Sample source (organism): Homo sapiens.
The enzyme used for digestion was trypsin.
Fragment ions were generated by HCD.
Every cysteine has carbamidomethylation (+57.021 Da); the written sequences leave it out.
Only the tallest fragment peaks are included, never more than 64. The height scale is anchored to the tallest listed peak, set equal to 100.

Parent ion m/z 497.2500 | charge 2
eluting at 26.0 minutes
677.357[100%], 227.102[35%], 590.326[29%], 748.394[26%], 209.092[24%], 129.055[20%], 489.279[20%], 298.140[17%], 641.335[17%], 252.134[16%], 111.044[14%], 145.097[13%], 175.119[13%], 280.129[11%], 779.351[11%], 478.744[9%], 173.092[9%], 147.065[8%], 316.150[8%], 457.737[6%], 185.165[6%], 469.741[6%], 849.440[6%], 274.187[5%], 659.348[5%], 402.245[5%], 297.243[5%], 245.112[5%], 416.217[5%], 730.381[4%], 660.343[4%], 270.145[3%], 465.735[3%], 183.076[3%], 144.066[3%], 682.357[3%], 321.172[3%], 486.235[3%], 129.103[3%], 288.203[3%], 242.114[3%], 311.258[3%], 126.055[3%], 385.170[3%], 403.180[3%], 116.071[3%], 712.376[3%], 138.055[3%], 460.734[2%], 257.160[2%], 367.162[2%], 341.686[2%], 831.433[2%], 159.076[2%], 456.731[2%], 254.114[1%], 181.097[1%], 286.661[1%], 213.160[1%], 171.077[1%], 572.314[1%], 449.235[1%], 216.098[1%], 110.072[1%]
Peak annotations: {"175.12": "y1 +R", "274.19": "y2 +V", "402.25": "y3 +Q", "489.28": "y4 +S", "590.33": "y5 +T", "677.36": "y6 +S", "748.39": "y7 +A", "849.44": "y8 +T", "257.16": "y2-17", "572.31": "y5-18", "286.66": "y5-18^2", "659.35": "y6-18", "730.38": "y7-18", "831.43": "y8-18", "416.22": "y8-18^2", "145.10": "internal TA-28", "159.08": "internal AS", "173.09": "internal TA", "216.10": "internal SQ"}
Rank 1: [Carbamyl]-TTASTSQVR (very high, 99%)
Molecular formula: C38H68N14O17; Calculated monoisotopic mass: 992.4887 Da; Mass error: -3.3 ppm; Backbone bonds with an ion: 8 of 8